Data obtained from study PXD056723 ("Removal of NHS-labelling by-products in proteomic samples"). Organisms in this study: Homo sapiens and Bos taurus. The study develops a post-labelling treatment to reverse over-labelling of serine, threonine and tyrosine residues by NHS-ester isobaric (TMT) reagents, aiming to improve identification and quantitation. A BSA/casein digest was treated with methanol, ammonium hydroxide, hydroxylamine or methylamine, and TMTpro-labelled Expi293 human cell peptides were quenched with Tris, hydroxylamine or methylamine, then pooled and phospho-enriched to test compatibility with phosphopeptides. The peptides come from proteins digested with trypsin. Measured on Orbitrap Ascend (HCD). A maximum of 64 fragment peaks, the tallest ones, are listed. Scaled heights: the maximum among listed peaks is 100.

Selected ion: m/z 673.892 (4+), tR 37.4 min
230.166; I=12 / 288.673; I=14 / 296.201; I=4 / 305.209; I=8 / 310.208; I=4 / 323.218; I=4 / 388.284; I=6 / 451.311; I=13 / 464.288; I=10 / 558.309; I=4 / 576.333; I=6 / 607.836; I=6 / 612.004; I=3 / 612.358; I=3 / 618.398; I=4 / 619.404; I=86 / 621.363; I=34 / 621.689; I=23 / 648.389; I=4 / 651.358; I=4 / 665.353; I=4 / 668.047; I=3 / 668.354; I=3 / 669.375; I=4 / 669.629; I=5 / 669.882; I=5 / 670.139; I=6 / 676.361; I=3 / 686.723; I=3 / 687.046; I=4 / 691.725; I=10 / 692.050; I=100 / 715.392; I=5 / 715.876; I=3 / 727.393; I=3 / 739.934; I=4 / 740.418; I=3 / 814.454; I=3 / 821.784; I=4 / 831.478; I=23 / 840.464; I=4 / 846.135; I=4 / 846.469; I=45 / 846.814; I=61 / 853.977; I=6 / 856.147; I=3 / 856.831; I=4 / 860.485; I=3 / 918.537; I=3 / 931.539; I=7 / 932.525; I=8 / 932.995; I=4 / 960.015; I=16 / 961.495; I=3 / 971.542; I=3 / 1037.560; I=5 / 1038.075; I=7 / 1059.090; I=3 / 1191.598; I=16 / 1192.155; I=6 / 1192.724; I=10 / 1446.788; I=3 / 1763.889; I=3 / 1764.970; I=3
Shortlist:
1. [TMTpro]-RDPALNSGVSQK[TMTpro]PDPAK[TMTpro] | confident
Molecular formula: C99[13C]21H201N27[15N]6O35; Monoisotopic mass: 2691.5489 Da; Bonds covered: 10 of 16; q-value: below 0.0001; Protein match: DNA topoisomerase 2-alpha (TOP2A, P11388); Species: Homo sapiens; Observed mass: 2691.539 Da; Residues whose order the peaks leave open: R1-D2, P3-L5, S7-G8, P13-D14, P15-A16
Annotated peaks: 288.673 is b2++ | 310.208 is y3++ | 451.311 is y1 | 558.309 is b8++ | 576.333 is b2 | 607.836 is b9++ | 619.404 is y3 | 621.363 is b12+++ | 651.358 is b10++ | 669.375 is prec-H2O++++ | 669.629 is prec-NH3++++ | 669.882 is prec-NH3++++ 13C | 670.139 is prec-NH3++++ 13C2 | 692.050 is b14+++ | 715.392 is b11++ | 727.393 is b4-NH3 | 739.934 is y8++ | 814.454 is y5-NH3 | 831.478 is y5 | 918.537 is y12++ | 931.539 is b12++ | 971.542 is b6 | 1037.560 is b14++ | 1059.090 is y15++